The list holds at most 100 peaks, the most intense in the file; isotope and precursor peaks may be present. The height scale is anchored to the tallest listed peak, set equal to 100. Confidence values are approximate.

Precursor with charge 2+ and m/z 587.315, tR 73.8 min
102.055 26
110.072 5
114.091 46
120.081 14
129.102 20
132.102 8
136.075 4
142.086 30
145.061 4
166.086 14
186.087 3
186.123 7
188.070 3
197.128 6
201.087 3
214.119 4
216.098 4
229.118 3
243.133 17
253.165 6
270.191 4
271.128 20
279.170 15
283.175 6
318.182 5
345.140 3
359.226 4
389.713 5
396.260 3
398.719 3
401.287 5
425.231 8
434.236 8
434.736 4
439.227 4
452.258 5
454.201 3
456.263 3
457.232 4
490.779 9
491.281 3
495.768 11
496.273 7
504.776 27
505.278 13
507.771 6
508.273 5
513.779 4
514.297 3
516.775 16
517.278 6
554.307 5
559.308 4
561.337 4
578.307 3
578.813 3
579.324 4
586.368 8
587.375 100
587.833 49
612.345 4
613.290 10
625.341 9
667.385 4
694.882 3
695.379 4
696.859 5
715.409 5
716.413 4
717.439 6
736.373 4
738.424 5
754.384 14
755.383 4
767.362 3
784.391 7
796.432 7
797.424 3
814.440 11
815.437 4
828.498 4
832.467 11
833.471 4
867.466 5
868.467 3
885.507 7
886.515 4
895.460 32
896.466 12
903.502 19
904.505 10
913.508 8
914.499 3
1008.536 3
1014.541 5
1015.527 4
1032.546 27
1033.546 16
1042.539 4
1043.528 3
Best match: [+42.0106]-VEADRPGKLF - 0.99
Modifications: acetylation on the N-terminus
Calculated monoisotopic mass: 1172.6190 Da
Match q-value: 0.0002
Measured neutral mass: 1172.615 Da
Assigned peaks: [(114.091, "a1"), (895.460, "b8"), (142.086, "b1"), (1032.546, "y9"), (504.776, "b9++"), (102.055, "imm(E)"), (271.128, "b2"), (903.502, "y8"), (243.133, "a2"), (516.775, "y9++"), (1033.546, "y9 isotope"), (279.170, "y2"), (120.081, "imm(F)"), (166.086, "y1"), (505.278, "b9++ isotope"), (896.466, "b8 isotope"), (495.768, "b9-H2O++"), (832.467, "y7"), (613.290, "b5"), (904.505, "y8 isotope"), (496.273, "b9-H2O++ isotope"), (186.123, "internal GK"), (283.175, "internal PGK"), (717.439, "y6"), (517.278, "y9++ isotope"), (507.771, "y9-H2O++"), (867.466, "a8"), (1014.541, "y9-H2O"), (508.273, "y9-H2O++ isotope"), (452.258, "y8++"), (833.471, "y7 isotope"), (439.227, "b8-H2O++"), (359.226, "y6++"), (1015.527, "y9-NH3"), (561.337, "y5"), (868.467, "a8 isotope"), (578.813, "p-H2O++ isotope"), (396.260, "internal PGKL"), (578.307, "p-H2O++"), (767.362, "b7"), (201.087, "internal EA"), (1008.536, "b9")]

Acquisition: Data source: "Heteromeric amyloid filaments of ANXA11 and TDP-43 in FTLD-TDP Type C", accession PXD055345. In terms of species, the sample is from Homo sapiens. Sample details: material: prefrontal cortex, sarkosyl-insoluble filament extract; clinical group: FTLD-TDP type C; extract: sarkosyl-insoluble, chymotrypsin digest; fraction: 2. Peptides were generated by digestion with chymotrypsin. The fragmentation method was HCD, and the measurements were made on Q Exactive Plus.